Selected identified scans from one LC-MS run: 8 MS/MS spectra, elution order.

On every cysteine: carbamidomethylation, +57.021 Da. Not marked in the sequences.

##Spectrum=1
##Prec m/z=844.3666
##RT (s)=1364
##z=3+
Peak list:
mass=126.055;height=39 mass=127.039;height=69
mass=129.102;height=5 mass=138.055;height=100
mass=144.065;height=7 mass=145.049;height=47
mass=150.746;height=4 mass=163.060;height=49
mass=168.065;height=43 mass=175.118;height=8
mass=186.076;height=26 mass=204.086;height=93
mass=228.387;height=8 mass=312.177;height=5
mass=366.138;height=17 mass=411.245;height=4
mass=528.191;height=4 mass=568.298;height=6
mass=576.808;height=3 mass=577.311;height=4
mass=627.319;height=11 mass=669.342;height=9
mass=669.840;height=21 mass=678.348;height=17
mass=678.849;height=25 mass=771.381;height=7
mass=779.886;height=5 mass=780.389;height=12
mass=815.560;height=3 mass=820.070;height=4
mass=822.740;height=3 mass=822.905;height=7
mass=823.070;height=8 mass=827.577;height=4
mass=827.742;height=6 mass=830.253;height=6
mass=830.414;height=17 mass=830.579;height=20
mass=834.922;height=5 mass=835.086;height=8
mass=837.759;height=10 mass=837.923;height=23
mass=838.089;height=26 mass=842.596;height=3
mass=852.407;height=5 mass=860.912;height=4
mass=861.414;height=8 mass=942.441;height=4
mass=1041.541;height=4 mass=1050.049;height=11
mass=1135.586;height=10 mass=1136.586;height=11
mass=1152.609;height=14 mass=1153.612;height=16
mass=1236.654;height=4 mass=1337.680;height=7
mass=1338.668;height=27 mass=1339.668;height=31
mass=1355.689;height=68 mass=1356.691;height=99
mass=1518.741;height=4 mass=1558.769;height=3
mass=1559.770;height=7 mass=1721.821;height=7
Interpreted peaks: y1 +R (175.118), y2 +H (312.177), y3 +V (411.245), y5 +SE (627.319), HexNAc fragment oxonium (138.055), HexNAc fragment oxonium (144.065), HexNAc-2H2O oxonium (168.065), HexNAc-H2O oxonium (186.076), HexNAc oxonium (204.086), HexHexNAc oxonium (366.138), Hex2HexNAc oxonium (528.191), Y0^2+ (576.808), Y1^2+ (678.348), Y2^2+ (779.886), Y3^2+ (860.912), Y0 (1152.609), Y1 (1355.689), Y2 (1558.769), Y0^2+ 13C (577.311), Y1^2+ 13C (678.849), Y0 13C (1153.612), Y1 13C (1356.691)
Possible peptides: {"QGIN(+1378.48)ISEVHR": "fairly high"}

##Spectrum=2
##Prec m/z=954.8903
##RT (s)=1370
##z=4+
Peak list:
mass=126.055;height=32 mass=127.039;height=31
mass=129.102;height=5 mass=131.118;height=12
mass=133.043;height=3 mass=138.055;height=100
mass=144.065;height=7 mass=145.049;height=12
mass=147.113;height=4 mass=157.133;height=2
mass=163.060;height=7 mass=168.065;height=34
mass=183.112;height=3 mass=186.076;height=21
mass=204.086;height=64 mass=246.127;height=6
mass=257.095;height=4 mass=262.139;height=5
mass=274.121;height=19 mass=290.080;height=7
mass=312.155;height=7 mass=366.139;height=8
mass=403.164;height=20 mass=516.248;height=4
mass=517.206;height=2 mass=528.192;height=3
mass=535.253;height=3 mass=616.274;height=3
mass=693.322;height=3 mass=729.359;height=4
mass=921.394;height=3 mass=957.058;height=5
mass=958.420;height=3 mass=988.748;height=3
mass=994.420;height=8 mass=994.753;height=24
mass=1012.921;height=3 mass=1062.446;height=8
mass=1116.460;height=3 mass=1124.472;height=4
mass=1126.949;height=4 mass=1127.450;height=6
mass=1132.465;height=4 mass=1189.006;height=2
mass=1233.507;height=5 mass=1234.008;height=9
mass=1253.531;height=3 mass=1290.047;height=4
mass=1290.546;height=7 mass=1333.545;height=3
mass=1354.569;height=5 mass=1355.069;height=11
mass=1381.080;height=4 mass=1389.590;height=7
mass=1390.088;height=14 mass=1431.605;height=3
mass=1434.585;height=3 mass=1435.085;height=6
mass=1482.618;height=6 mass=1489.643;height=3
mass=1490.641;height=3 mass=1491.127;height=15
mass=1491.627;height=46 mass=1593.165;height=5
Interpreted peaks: y1 +K (147.113), y2 +D (262.139), y4 +CI (535.253), y6 +GT (693.322), b2 +IC (274.121), b3 +E (403.164), b4 +I (516.248), b6 +NV (729.359), b8 +ND (958.420), b12 (1489.643), y1-H2O (129.102), a2 (246.127), HexNAc fragment oxonium (138.055), HexNAc fragment oxonium (144.065), HexNAc-2H2O oxonium (168.065), HexNAc-H2O oxonium (186.076), HexNAc oxonium (204.086), HexHexNAc oxonium (366.139), Hex2HexNAc oxonium (528.192), Y1^3+ (994.420), Y0^2+ (1389.590), Y1^2+ (1491.127), internal-CE (290.080), internal-CEIN (517.206), Imm-C(cam) (133.043), Y1^3+ 13C (994.753), Y0^2+ 13C (1390.088), b12 13C (1490.641), Y1^2+ 13C (1491.627)
Possible peptides: {"ICEINVNDCKQDACHNNGTCIDK carrying about 1038 Da of N-glycan of unsettled composition": "fairly high"}

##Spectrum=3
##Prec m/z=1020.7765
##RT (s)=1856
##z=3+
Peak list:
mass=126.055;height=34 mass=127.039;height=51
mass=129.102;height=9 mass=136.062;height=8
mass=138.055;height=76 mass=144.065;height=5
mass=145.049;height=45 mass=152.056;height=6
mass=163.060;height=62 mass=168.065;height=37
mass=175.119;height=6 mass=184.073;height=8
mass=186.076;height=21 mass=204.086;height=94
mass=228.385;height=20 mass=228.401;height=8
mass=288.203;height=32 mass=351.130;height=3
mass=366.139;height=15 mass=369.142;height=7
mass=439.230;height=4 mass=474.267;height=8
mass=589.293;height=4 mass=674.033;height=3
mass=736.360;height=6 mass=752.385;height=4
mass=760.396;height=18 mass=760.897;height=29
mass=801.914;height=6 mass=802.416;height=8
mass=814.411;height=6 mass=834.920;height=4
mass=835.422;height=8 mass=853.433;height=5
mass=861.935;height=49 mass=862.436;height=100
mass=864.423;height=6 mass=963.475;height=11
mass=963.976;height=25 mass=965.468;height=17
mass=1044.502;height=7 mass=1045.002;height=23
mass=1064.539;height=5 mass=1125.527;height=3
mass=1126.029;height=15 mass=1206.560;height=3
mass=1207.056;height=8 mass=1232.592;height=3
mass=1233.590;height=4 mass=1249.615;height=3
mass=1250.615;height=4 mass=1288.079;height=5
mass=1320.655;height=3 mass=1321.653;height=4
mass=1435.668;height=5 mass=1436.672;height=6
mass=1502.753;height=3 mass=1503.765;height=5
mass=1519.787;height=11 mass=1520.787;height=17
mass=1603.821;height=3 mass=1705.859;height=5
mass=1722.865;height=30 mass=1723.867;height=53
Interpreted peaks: y1 +R (175.119), y2 +L (288.203), y4 +AD (474.267), y5 +D (589.293), y6 +F (736.360), y7 +Q (864.423), y8 +T (965.468), y9 +V (1064.539), y11 +AN (1249.615), y12 +A (1320.655), b12 (1232.592), b5-NH3 (439.230), HexNAc fragment oxonium (138.055), HexNAc fragment oxonium (144.065), HexNAc-2H2O oxonium (168.065), HexNAc-H2O oxonium (186.076), HexNAc oxonium (204.086), HexHexNAc oxonium (366.139), Y0^2+ (760.396), Y1^2+ (861.935), Y2^2+ (963.475), Y3^2+ (1044.502), Y4^2+ (1125.527), Y5^2+ (1206.560), Y0 (1519.787), Y1 (1722.865), Y0^2+ 13C (760.897), Y1^2+ 13C (862.436), Y2^2+ 13C (963.976), Y5^2+ 13C (1207.056), b12 13C (1233.590), y11 13C (1250.615), y12 13C (1321.653), Y0 13C (1520.787), Y1 13C (1723.867)
Possible peptides: {"KAAAN(+1540.53)VTQFDADLR": "fairly high"}

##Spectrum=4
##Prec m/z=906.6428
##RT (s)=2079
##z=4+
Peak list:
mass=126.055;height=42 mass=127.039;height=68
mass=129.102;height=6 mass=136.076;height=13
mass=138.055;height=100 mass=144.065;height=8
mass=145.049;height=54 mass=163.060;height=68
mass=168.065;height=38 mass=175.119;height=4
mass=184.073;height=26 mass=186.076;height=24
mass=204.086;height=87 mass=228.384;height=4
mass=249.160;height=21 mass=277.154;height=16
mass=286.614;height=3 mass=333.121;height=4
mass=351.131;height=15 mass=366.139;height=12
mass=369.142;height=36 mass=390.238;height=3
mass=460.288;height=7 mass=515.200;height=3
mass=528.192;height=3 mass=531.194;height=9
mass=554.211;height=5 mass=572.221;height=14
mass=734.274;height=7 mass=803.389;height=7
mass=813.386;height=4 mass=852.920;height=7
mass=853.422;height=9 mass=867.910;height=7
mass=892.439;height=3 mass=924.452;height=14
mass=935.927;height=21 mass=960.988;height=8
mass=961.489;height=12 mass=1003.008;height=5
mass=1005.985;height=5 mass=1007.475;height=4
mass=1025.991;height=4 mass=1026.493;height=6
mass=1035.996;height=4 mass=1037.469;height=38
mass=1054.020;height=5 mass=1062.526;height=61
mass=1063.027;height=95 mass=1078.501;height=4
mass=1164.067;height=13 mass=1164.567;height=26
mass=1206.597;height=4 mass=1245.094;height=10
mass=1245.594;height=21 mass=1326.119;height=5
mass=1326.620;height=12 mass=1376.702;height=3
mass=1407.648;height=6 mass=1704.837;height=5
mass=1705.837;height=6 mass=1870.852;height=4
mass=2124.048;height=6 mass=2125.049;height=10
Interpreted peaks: y1 +R (175.119), y4 +TAL (460.288), b2 +IY (277.154), b3 +L (390.238), a2 (249.160), HexNAc fragment oxonium (138.055), HexNAc fragment oxonium (144.065), HexNAc-2H2O oxonium (168.065), HexNAc-H2O oxonium (186.076), HexNAc oxonium (204.086), HexHexNAc oxonium (366.139), Hex2HexNAc oxonium (528.192), Y0^2+ (960.988), Y1^2+ (1062.526), Y2^2+ (1164.067), Y3^2+ (1245.094), Y4^2+ (1326.119), Y1 (2124.048), Imm-Y (136.076), Y0^2+ 13C (961.489), Y1^2+ 13C (1063.027), Y2^2+ 13C (1164.567), Y3^2+ 13C (1245.594), Y4^2+ 13C (1326.620), Y1 13C (2125.049)
Possible peptides: {"IYLEGGDGIKADN(+1702.58)DTALR": "fairly high"}

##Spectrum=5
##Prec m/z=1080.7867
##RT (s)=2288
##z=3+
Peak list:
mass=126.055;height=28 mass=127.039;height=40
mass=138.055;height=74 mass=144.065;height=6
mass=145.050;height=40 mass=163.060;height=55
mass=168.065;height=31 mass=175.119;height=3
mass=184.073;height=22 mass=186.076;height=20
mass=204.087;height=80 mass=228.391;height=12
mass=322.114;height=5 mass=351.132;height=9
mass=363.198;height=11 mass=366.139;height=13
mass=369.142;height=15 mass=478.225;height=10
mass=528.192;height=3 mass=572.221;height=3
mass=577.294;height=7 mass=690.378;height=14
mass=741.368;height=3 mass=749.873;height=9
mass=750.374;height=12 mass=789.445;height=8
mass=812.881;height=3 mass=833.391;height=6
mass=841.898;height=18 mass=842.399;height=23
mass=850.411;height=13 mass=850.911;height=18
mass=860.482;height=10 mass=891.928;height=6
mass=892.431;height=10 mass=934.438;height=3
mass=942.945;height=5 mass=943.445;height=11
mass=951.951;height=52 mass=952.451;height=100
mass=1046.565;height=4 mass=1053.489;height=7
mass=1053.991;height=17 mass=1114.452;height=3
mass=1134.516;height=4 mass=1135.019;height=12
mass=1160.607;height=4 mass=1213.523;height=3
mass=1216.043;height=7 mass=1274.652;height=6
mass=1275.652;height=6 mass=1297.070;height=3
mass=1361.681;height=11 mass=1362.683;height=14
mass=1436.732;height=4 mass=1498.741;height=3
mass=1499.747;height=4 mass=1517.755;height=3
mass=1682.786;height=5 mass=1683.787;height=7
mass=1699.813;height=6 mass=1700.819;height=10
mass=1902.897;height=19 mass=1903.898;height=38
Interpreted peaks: y1 +R (175.119), y3 +TS (363.198), y4 +D (478.225), y5 +V (577.294), y6 +L (690.378), y7 +V (789.445), y8 +A (860.482), y9 +W (1046.565), y10 +N (1160.607), y11 +N (1274.652), y12 +S (1361.681), y13 +H (1498.741), y13^2+ (749.873), b2-H2O (184.073), b3-NH3 (322.114), HexNAc fragment oxonium (138.055), HexNAc fragment oxonium (144.065), HexNAc-2H2O oxonium (168.065), HexNAc-H2O oxonium (186.076), HexNAc oxonium (204.087), HexHexNAc oxonium (366.139), Hex2HexNAc oxonium (528.192), Y0^2+ (850.411), Y1^2+ (951.951), Y2^2+ (1053.489), Y3^2+ (1134.516), Y0 (1699.813), Y1 (1902.897), y13^2+ 13C (750.374), Y0^2+ 13C (850.911), Y1^2+ 13C (952.451), Y3^2+ 13C (1135.019), y11 13C (1275.652), y12 13C (1362.683), y13 13C (1499.747), Y0 13C (1700.819), Y1 13C (1903.898)
Possible peptides: {"SN(+1540.53)HSNNWAVLVDTSR": "fairly high"}

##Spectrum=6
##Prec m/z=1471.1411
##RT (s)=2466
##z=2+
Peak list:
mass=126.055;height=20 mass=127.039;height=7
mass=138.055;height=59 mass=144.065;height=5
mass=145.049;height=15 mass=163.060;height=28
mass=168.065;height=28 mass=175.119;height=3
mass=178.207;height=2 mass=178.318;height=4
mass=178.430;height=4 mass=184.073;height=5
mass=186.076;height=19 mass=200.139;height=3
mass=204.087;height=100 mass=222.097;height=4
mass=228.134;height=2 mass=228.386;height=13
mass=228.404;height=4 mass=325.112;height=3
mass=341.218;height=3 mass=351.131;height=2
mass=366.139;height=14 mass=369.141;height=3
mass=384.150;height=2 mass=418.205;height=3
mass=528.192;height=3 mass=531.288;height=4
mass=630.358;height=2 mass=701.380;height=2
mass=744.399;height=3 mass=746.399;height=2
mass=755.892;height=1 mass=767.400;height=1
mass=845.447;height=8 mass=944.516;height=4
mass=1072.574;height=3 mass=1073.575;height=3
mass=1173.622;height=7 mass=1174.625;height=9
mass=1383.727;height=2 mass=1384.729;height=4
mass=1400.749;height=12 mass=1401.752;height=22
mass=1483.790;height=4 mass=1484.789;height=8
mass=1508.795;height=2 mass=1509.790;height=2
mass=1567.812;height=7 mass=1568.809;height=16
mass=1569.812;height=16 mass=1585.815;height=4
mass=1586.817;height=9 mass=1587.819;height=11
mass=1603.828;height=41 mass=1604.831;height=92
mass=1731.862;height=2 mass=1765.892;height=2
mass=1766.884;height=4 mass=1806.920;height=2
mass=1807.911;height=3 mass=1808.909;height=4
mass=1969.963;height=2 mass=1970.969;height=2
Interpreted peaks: y1 +R (175.119), y3 +NE (418.205), y4 +L (531.288), y5 +V (630.358), y6 +N (744.399), y7 +T (845.447), y8 +V (944.516), y9 +Q (1072.574), y10 +T (1173.622), b2 +NI (228.134), a2 (200.139), HexNAc fragment oxonium (138.055), HexNAc fragment oxonium (144.065), HexNAc-2H2O oxonium (168.065), HexNAc-H2O oxonium (186.076), HexNAc oxonium (204.087), HexHexNAc oxonium (366.139), Hex2HexNAc oxonium (528.192), Y0 (1400.749), Y1 (1603.828), Y2 (1806.920), y9 13C (1073.575), y10 13C (1174.625), Y2 13C (1807.911), Y2 13C2 (1808.909)
Possible peptides: {"N(+1540.53)ITQVTNVLNER": "fairly high"}

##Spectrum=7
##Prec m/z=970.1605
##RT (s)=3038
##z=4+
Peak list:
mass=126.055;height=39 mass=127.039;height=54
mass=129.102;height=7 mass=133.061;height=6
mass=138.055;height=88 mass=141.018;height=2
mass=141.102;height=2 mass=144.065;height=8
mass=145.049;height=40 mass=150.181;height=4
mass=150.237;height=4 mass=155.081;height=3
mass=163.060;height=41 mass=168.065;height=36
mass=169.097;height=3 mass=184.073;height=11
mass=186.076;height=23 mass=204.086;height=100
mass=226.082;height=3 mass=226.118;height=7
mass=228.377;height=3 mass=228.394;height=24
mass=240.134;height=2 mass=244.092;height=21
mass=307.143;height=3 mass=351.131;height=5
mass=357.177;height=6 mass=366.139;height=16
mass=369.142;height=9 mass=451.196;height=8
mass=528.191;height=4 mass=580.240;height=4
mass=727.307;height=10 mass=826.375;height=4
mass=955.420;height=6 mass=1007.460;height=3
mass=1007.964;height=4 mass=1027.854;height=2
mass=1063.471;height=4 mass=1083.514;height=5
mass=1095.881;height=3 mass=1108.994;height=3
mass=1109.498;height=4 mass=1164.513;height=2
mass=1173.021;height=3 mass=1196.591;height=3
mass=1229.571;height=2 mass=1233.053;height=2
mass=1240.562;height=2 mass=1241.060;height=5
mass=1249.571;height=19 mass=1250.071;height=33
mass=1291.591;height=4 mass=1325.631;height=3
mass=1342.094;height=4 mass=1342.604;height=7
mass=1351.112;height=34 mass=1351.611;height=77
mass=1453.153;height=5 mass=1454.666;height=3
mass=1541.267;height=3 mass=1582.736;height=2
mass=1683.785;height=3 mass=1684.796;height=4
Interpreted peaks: y2 +CK (307.143), y4 +GS (451.196), y5 +E (580.240), y6 +F (727.307), y7 +V (826.375), y8 +E (955.420), y9 +K (1083.514), y10 +L (1196.591), y11 +E (1325.631), y12 +E (1454.666), y13 +Q (1582.736), y14 +T (1683.785), y17^2+ +SNE (1007.460), b2 +DQ (244.092), b3 +L (357.177), y1-H2O (129.102), b2-H2O (226.082), HexNAc fragment oxonium (138.055), HexNAc fragment oxonium (144.065), HexNAc-2H2O oxonium (168.065), HexNAc-H2O oxonium (186.076), HexNAc oxonium (204.086), HexHexNAc oxonium (366.139), Hex2HexNAc oxonium (528.191), Y0^2+ (1249.571), Y1^2+ (1351.112), y17^2+ 13C (1007.964), Y0^2+ 13C (1250.071), Y1^2+ 13C (1351.611), y14 13C (1684.796)
Possible peptides: {"DQLQSN(+1378.48)ETQEELKEVFEGSCK picked at isotope +1": "fairly high"}

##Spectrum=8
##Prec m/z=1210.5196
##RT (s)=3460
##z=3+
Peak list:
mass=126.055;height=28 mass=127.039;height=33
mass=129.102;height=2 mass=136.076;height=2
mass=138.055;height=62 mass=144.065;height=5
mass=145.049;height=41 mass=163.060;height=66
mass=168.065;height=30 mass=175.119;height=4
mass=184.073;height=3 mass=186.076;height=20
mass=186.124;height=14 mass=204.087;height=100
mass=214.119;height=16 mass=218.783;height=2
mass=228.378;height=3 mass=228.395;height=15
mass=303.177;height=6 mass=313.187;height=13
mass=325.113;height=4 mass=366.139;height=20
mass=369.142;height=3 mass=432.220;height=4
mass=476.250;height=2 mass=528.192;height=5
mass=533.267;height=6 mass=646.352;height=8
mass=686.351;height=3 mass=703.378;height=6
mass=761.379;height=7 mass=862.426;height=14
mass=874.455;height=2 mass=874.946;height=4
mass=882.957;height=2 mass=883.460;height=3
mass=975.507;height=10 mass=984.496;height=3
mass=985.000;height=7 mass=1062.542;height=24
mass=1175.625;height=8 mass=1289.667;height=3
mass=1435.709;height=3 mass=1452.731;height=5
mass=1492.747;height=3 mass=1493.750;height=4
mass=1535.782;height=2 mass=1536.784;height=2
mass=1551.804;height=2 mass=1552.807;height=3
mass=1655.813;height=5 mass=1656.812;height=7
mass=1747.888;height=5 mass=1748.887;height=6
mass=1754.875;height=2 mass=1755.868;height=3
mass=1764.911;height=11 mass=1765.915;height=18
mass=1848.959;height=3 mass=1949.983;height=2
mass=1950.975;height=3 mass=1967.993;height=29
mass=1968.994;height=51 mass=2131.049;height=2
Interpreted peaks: y1 +R (175.119), y2 +Q (303.177), y3 +E (432.220), y4 +T (533.267), y5 +L (646.352), y6 +D (761.379), y7 +T (862.426), y8 +L (975.507), y9 +S (1062.542), y10 +L (1175.625), y11 +N (1289.667), y12 +Y (1452.731), y13 +V (1551.804), b2 +NV (214.119), b3 +V (313.187), b4 +Y (476.250), b6 +NL (703.378), y12-NH3 (1435.709), b6-NH3 (686.351), a2 (186.124), HexNAc fragment oxonium (138.055), HexNAc fragment oxonium (144.065), HexNAc-2H2O oxonium (168.065), HexNAc-H2O oxonium (186.076), HexNAc oxonium (204.087), HexHexNAc oxonium (366.139), Hex2HexNAc oxonium (528.192), Y0^2+ (882.957), Y1^2+ (984.496), Y0 (1764.911), Y1 (1967.993), Imm-Y (136.076), Y0^2+ 13C (883.460), Y1^2+ 13C (985.000), y13 13C (1552.807), Y0 13C (1765.915), Y1 13C (1968.994)
Possible peptides: {"NVVYN(+1864.63)LSLTDLTEQR": "fairly high"}

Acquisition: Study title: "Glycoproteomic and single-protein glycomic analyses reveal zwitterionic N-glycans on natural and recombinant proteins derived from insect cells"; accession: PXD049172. Organisms in this study: Spodoptera frugiperda and Trichoplusia ni. The peptides result from digestion with trypsin. Instrument used: Orbitrap Exploris 480.